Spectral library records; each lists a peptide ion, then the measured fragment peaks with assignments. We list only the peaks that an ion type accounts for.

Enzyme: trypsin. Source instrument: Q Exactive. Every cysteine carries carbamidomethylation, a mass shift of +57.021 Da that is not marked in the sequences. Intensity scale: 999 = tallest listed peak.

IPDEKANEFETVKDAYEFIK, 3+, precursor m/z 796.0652
183.150 (210) (a2)
211.144 (107) (b2)
213.087 (410) (internal PD)
260.197 (234) (y2)
342.130 (220) (internal PDE)
699.374 (103) (y5)
770.409 (161) (y6)
867.425 (141) (y7-H2O)
885.435 (373) (y7)
966.500 (83) (y16^2)
1013.527 (546) (y8)
1120.552 (318) (b19^2)
1213.644 (95) (y10)
1356.643 (87) (b12-NH3)
1373.651 (91) (b12)
1489.745 (146) (y12)
1803.880 (395) (y15)
2273.097 (999) (y19)
ID confidence: near certain

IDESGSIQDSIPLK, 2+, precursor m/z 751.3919
129.103 (71) (y1-H2O)
130.087 (56) (y1-NH3)
147.113 (172) (y1)
183.149 (100) (internal IP-CO)
201.124 (176) (a2)
211.144 (89) (internal IP)
217.082 (68) (internal ES)
229.118 (330) (b2)
244.093 (46) (internal QD)
245.077 (124) (internal DE)
260.197 (99) (y2)
314.098 (41) (internal DES-H2O)
332.109 (78) (internal DES)
339.239 (42) (y3-H2O)
357.179 (57) (internal IQD)
357.249 (999) (y3)
358.160 (77) (b3)
427.182 (38) (b4-H2O)
444.209 (37) (internal SIQD)
470.334 (80) (y4)
557.366 (158) (y5)
571.237 (75) (b6-H2O)
672.393 (179) (y6)
783.427 (143) (y7-NH3)
800.451 (275) (y7)
913.536 (167) (y8)
1000.565 (144) (y9)
1057.589 (301) (y10)
1144.621 (288) (y11)
1273.662 (124) (y12)
1388.695 (193) (y13)
ID confidence: near certain

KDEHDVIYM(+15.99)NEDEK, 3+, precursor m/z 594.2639
129.103 (675) (y1-H2O)
130.086 (203) (y1-NH3)
136.076 (558) (imm. Y)
147.113 (428) (y1)
258.145 (393) (y2-H2O)
276.156 (339) (y2)
382.137 (127) (internal DEH)
391.181 (155) (y3)
497.162 (122) (internal DEHD)
608.234 (583) (b5-NH3)
625.257 (999) (b5)
634.270 (401) (y5)
696.330 (217) (a6)
717.307 (411) (y6-CH4SO)
724.326 (788) (b6)
880.368 (727) (y7-CH4SO)
944.366 (402) (y7)
993.453 (131) (y8-CH4SO)
ID confidence: near certain

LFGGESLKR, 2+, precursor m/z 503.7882
84.045 (17) (imm. E-H2O)
84.081 (38) (imm. K-NH3)
86.097 (543) (imm. L/I)
120.081 (303) (imm. F)
175.119 (137) (y1)
201.123 (19) (internal SL)
233.165 (241) (a2)
261.160 (35) (b2)
689.394 (116) (y6)
728.405 (18) (y7-H2O)
729.392 (44) (y7-NH3)
746.417 (999) (y7)
893.485 (371) (y8)
ID confidence: near certain